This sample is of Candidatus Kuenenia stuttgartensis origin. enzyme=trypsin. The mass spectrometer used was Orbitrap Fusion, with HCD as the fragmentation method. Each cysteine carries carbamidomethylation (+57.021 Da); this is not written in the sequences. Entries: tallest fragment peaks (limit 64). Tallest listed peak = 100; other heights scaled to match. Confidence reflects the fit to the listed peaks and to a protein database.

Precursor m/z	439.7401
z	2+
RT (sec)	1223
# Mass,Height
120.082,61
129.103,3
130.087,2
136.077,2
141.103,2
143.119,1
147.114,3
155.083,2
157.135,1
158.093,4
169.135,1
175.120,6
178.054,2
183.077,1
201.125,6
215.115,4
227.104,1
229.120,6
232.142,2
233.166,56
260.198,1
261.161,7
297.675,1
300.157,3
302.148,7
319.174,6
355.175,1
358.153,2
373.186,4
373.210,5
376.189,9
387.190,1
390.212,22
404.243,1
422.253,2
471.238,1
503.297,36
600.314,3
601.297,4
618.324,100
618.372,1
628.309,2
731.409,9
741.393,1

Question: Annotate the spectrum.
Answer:
- y6, 618.324
- Imm-F, 120.082
- a2, 233.166
- y7, 731.409
- b2, 261.161
- internal-SI, 201.125
- y1, 175.120
- y1-NH3, 158.093
- y6-NH3, 601.297
- y2-NH3, 215.115
- y6-H2O, 600.314
- y2, 232.142
- internal-ESIG, 387.190

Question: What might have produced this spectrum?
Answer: FIESIGGR - probable, 90%